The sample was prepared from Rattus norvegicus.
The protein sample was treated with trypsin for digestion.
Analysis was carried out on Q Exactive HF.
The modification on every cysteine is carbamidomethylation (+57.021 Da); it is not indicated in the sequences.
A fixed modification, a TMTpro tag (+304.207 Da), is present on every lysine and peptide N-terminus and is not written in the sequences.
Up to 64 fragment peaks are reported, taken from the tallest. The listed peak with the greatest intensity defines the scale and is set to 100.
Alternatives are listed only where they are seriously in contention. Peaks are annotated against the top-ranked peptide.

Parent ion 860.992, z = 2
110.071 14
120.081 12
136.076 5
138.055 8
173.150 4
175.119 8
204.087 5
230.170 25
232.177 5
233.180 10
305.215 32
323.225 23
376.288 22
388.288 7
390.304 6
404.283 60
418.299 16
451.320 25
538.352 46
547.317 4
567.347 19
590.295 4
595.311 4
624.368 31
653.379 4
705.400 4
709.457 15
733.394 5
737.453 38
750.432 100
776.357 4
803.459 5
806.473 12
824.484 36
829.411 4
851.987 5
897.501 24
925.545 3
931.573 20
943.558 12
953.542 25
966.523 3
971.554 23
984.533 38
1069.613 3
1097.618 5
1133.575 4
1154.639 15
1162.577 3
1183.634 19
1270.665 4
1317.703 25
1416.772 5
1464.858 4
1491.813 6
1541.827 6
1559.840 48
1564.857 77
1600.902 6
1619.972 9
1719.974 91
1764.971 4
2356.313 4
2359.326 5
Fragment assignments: 451.320: y1, 538.352: y2, 653.379: y3, 750.432: y4, 897.501: y5, 984.533: y6, 1097.618: y7, 1154.639: y8, 1317.703: y9, 404.283: b1, 567.347: b2, 624.368: b3, 737.453: b4, 824.484: b5, 971.554: b6, 1183.634: b8, 1270.665: b9, 966.523: y6-H2O, 806.473: b5-H2O, 953.542: b6-H2O, 376.288: a1, 709.457: a4, 943.558: a6, 851.987: precursor-H2O^2+, 120.081: imm. F, 136.076: imm. Y, 305.215: intact tag
Possible identities:
1. VYGISFPDSK, near certain, 99%
Mods: only the fixed ones
Bond coverage: 9 of 9
From protein: threonine--tRNA ligase (Tars3, A0A8I6AAW1)
Position in protein: 364-373
Organism: Rattus norvegicus
Order taken from the database: none